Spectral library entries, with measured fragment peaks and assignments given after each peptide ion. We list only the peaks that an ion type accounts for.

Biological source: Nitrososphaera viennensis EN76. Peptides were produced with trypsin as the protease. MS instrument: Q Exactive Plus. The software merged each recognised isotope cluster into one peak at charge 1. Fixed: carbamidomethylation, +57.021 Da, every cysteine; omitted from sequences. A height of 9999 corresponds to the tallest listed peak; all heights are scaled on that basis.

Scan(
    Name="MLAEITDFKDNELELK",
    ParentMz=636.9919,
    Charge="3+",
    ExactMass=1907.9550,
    m_z=np.array([147.113, 157.133, 173.092, 185.128, 197.128, 201.087, 215.139, 217.137, 242.186, 243.134, 245.132, 260.196, 314.172, 316.170, 371.229, 389.240, 415.218, 445.213, 502.323, 625.816, 745.408, 788.895, 797.410, 860.437, 988.531, 1135.597, 1232.619, 1250.624, 1351.674, 1464.758, 1664.839, 1777.928]),
    rel=np.array([1150, 273, 336, 627, 187, 1952, 602, 9999, 197, 273, 2456, 2221, 1076, 832, 257, 297, 154, 246, 126, 189, 464, 200, 119, 1285, 807, 1490, 128, 906, 2425, 931, 2832, 712]),
    assignment=["y1+", "internal-LA-CO", "internal-AE-CO", "internal-LA", "internal-IT-H2O", "internal-AE", "internal-IT", "a2+", "y2-H2O+", "internal-EI", "b2+", "y2+", "internal-LAE", "b3+", "y3-H2O+", "y3+", "internal-AEIT", "b4+", "y4+", "y10++", "y6+", "y13-NH3++", "y13++", "y7+", "y8+", "y9+", "y10-H2O+", "y10+", "y11+", "y12+", "y14+", "y15+"]
)
Confidence: 0.99

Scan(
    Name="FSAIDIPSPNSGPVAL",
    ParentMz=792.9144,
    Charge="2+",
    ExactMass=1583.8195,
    m_z=np.array([120.081, 132.102, 159.076, 169.133, 197.128, 201.122, 203.139, 217.097, 229.119, 254.148, 268.165, 288.134, 300.154, 387.187, 391.233, 396.187, 399.259, 419.226, 516.244, 534.258, 540.240, 552.277, 647.338, 754.411, 841.442, 938.493]),
    rel=np.array([5527, 1996, 962, 4597, 1332, 1119, 4790, 4794, 1232, 1605, 939, 8129, 919, 3764, 1598, 1084, 925, 2014, 9413, 7885, 981, 1007, 1577, 8451, 721, 9999]),
    assignment=["immonium F", "y1+", "internal-SA", "internal-PV-CO", "internal-PV", "internal-ID-CO", "y2+", "b2-H2O+", "internal-ID", "internal-GPV", "internal-PVA", "b3-H2O+", "internal-AID", "internal-SAID", "a4+", "internal-PSPN", "y4+", "b4+", "b5-H2O+", "b5+", "internal-PSPNSG", "internal-PNSGPV", "b6+", "y8+", "y9+", "y10+"]
)
Confidence: 0.99